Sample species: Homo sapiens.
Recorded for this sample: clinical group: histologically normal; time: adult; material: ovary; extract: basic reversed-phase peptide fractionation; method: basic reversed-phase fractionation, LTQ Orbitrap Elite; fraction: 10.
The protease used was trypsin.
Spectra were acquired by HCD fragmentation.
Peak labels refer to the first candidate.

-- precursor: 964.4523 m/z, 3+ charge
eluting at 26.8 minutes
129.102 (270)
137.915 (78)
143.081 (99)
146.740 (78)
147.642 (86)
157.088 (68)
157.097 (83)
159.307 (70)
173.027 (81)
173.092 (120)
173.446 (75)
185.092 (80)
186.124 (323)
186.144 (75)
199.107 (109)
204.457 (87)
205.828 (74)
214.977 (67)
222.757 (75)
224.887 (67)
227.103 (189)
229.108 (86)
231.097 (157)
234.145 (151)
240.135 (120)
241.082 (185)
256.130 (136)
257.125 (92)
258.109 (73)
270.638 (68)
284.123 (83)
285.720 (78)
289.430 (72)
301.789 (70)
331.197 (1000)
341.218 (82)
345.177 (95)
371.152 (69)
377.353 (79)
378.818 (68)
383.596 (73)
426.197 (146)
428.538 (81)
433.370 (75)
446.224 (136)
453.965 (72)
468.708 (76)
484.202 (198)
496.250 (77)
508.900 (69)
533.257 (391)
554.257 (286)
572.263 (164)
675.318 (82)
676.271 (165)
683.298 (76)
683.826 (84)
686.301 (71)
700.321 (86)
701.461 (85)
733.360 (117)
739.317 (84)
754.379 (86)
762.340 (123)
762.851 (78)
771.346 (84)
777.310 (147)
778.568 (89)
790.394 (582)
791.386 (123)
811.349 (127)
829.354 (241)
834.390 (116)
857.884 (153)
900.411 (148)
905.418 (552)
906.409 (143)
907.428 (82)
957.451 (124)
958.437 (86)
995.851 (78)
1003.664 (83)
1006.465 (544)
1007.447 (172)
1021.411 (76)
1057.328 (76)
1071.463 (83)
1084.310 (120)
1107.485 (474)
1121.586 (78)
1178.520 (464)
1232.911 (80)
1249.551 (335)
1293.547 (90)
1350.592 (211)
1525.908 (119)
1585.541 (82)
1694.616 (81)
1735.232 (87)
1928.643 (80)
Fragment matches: 234.145 y2+ +SK, 331.197 y3+ +P, 446.224 y4+ +D, 533.257 y5+ +S, 733.360 y7+ +SL, 790.394 y8+ +G, 905.418 y9+ +N(+0.98), 1006.465 y10+ +T, 554.257 y11++ +T, 572.263 b5+, 700.321 b6+ +Q, 829.354 b7+ +E, 957.451 b8+ +K, 771.346 b14++, 129.102 y1-H2O+, 157.097 y3-H2O++, 241.082 b2-H2O+, 426.197 b4-H2O+, 683.298 b6-NH3+, 811.349 b7-H2O+, 762.340 b14-H2O++, 762.851 b14-NH3++, 1071.463 b21-NH3++, 231.097 a2+, 958.437 precursor-H2O+++, 258.109 int EGA, 284.123 int PEG, 345.177 int TTAA, 484.202 int PEGAE
Possible peptides: {"EEGKQQEKPEGAETTAATTN(+0.98)GSLSDPSK": 0.99}
Mods: deamidation on N20 | Calculated monoisotopic mass: 2890.3316 Da | Precursor mass error: +1.2 ppm | Matched intensity: 44% | Neutral mass: 2890.335 Da